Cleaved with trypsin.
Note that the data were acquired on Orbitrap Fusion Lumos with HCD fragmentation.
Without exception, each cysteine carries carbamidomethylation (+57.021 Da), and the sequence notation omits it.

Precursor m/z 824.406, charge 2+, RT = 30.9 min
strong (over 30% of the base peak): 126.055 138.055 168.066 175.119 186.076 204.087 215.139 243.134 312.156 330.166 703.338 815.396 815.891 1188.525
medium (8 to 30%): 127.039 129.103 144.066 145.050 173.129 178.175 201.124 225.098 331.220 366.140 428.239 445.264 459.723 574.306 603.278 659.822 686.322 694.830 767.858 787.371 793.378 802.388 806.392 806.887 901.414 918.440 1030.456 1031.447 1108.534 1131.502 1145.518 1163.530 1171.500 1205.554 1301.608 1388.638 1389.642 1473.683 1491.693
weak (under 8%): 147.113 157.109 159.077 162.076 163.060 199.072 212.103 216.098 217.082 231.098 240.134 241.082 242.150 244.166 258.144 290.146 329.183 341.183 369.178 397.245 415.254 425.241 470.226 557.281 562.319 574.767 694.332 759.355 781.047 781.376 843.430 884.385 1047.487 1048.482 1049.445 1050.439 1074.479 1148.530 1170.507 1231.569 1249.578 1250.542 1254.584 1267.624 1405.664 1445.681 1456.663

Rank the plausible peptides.
LQ[Deamidated]SIGTENTEENRR, very high

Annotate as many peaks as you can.
815.89 (prec-NH3^2+); 1188.53 (y(10)-NH3); 175.12 (y(1)); 330.17 (b(3)); 243.13 (b(2)); 815.40 (prec-H2O^2+); 312.16 (b(3)-H2O); 215.14 (a(2)); 1473.68 (b(13)); 459.72 (y(7)^2+); 901.41 (y(7)-NH3); 1205.55 (y(10)); 173.13 (int. SI-CO); 1030.46 (y(8)-NH3); 445.26 (y(3)); 1131.50 (y(9)-NH3); 1389.64 (y(12)-NH3 isotope); 1388.64 (y(12)-NH3); 767.86 (y(13)^2+); 603.28 (y(10)^2+); 574.31 (y(4)); 659.82 (y(11)^2+); 686.32 (y(5)-NH3); 787.37 (y(6)-NH3); 1301.61 (y(11)-NH3); 331.22 (y(2)); 694.83 (y(12)-NH3^2+); 918.44 (y(7)); 428.24 (y(3)-NH3); 201.12 (int. SI); 217.08 (int. Q[Deamidated]S); 557.28 (y(4)-NH3); 258.14 (int. SIG); 694.33 (y(12)-H2O^2+); 1148.53 (y(9)); 216.10 (int. NT); 574.77 (y(9)^2+); 199.07 (int. Q[Deamidated]S-H2O); 1405.66 (y(12)); 1456.66 (b(13)-NH3); 425.24 (b(4)-H2O); 1445.68 (a(13)); 240.13 (int. SIG-H2O); 159.08 (int. GT); 157.11 (y(1)-H2O); 1047.49 (y(8)); 231.10 (int. TE)